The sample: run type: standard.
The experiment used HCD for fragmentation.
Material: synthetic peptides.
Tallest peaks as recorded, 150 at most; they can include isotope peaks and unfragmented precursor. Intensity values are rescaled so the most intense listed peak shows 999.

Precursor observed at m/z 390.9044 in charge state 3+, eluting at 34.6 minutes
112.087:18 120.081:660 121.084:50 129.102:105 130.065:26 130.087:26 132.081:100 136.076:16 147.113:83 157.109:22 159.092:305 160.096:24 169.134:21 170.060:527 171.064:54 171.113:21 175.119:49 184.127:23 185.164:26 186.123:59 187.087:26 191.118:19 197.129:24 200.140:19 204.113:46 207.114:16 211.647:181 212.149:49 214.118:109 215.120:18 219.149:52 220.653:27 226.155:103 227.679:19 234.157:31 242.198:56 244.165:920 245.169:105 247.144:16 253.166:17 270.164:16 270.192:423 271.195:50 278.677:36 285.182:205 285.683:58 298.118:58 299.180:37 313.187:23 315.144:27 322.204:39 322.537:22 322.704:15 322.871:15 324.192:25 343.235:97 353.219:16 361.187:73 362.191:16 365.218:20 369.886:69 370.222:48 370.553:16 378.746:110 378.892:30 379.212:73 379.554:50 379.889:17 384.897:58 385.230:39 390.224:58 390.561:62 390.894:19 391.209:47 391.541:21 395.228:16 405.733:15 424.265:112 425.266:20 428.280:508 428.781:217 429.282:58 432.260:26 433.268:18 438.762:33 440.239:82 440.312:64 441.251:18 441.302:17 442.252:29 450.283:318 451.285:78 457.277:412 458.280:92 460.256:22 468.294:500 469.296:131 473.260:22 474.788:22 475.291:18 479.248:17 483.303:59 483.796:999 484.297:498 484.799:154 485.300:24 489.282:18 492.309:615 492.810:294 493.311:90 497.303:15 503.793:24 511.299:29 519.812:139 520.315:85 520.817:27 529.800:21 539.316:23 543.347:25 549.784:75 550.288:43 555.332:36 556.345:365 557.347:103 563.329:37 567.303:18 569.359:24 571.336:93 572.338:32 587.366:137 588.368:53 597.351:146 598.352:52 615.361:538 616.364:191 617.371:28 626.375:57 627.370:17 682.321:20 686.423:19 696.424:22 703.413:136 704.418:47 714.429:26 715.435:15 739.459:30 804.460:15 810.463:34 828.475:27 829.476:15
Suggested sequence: RLPTFVNVPK
Match confidence: 99%
Not ruled out: nothing close
PTMs: none
Calculated mass: 1169.6921 Da
Share of listed intensity explained: 48%
Bonds covered: 8 of 9
Stretches of unproven order: R1-L2
Ion assignments:
  112.087 imm R-NH3
  120.081 imm F
  121.084 imm F M+1
  129.102 y1-H2O
  130.087 y1-NH3
  147.113 y1
  169.134 int. VP-CO
  175.119 b3-H2O++
  184.127 b3++
  186.123 int. VN-CO
  197.129 int. VP
  214.118 int. VN
  215.120 int. VN M+1
  219.149 int. FV-CO
  226.155 y2-H2O
  242.198 a2
  244.165 y2
  245.169 y2 M+1
  247.144 int. FV
  253.166 b2-NH3
  270.164 y5-NH3++
  270.192 b2
  271.195 b2 M+1
  278.677 y5++
  299.180 b5-H2O++
  313.187 int. VNV
  343.235 y3
  361.187 int. FVN
  362.191 int. FVN M+1
  384.897 precursor-H2O+++
  385.230 precursor-H2O+++ M+1
  405.733 b7-H2O++
  442.252 y8-H2O++
  450.283 b4-H2O
  451.285 b4-H2O M+1
  457.277 y4
  458.280 y4 M+1
  460.256 int. FVNV
  468.294 b4
  469.296 b4 M+1
  503.793 b9-H2O++
  539.316 y5-NH3
  556.345 y5
  557.347 y5 M+1
  587.366 a5
  588.368 a5 M+1
  597.351 b5-H2O
  598.352 b5-H2O M+1
  615.361 b5
  616.364 b5 M+1
  617.371 b5 M+2
  696.424 b6-H2O
  703.413 y6
  704.418 y6 M+1
  714.429 b6
  715.435 b6 M+1
  804.460 y7
  810.463 b7-H2O
  828.475 b7
  829.476 b7 M+1